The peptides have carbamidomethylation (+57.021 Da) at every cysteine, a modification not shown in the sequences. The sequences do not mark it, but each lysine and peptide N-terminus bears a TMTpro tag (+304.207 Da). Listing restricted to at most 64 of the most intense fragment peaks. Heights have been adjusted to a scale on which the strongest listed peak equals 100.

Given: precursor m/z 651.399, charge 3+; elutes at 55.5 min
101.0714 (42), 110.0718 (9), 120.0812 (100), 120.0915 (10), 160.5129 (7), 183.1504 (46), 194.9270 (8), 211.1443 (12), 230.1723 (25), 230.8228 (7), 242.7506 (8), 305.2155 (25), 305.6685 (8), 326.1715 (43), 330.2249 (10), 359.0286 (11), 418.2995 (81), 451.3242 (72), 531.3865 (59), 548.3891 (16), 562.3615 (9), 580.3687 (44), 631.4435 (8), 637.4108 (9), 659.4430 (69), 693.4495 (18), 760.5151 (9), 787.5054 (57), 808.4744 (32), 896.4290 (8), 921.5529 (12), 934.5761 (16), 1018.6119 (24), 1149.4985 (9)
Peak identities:
- y1+, 451.32
- y2+, 580.37
- y3+, 693.45
- y4+, 808.47
- y5+, 921.55
- y6+, 1018.61
- b1+, 418.30
- b2+, 531.39
- b3+, 659.44
- b4+, 787.51
- b5+, 934.58
- y2-H2O+, 562.36
- a3+, 631.44
- int(PL-CO), 183.15
- int(PL), 211.14
- int(PLD), 326.17
- imm. Q, 101.07
- imm. F, 120.08
- cleaved tag, 305.22
Best match: LLQQFPLDLEK - 99%
Modifications: only the fixed ones
Elemental formula: C79[13C]14H152N16[15N]4O24
Monoisotopic mass: 1951.1639 Da
Share of listed intensity explained: 83%
Bonds covered: 10 of 10
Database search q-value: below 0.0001
From protein: Dystrophin (Dmd, P11531)
Protein's organism: Mus musculus
Observed mass: 1951.175 Da
Order not fixed by the main ion series: none

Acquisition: The sample was taken from Mus musculus. Recorded for this sample: material: medial prefrontal cortex. Proteins were subjected to digestion with trypsin. Mass spectrometer: Orbitrap Fusion Lumos.